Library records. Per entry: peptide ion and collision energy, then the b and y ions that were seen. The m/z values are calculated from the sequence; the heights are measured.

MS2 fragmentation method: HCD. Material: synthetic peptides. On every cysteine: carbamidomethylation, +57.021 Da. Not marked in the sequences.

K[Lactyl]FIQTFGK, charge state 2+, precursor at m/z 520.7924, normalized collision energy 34
147.113,0.14 y1+ / 204.134,0.39 y2+ / 347.200,0.01 y6++
348.192,0.42 b2+ / 351.203,0.39 y3+ / 452.250,0.53 y4+
461.276,0.21 b3+ / 580.309,0.30 y5+ / 589.334,0.04 b4+
690.382,0.03 b5+ / 693.393,1.00 y6+ / 840.461,0.56 y7+

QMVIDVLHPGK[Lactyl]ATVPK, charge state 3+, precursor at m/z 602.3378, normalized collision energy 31
147.113,0.29 y1+ / 244.166,1.00 y2+ / 260.106,0.09 b2+
343.234,0.04 y3+ / 359.175,0.12 b3+ / 435.258,0.27 y8++
444.282,0.03 y4+ / 468.752,0.02 b8++ / 472.259,0.01 b4+
503.788,0.08 y9++ / 515.319,0.01 y5+ / 545.789,0.06 b10++
560.330,0.09 y10++ / 609.864,0.04 y11++ / 667.377,0.40 y12++
686.354,0.02 b6+ / 715.435,0.01 y6+ / 723.919,0.36 y13++
772.456,0.09 y7+ / 773.454,0.15 y14++ / 781.424,0.20 b14++
799.438,0.02 b7+ / 838.974,0.01 y15++ / 869.509,0.58 y8+
1006.568,0.05 y9+ / 1090.571,0.10 b10+ / 1119.652,0.04 y10+
1218.720,0.01 y11+

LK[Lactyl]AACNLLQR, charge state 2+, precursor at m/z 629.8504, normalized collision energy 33
175.119,0.35 y1+ / 303.178,0.23 y2+ / 314.207,1.00 b2+
385.245,0.53 b3+ / 416.262,0.26 y3+ / 456.282,0.05 b4+
529.346,0.17 y4+ / 643.389,0.27 y5+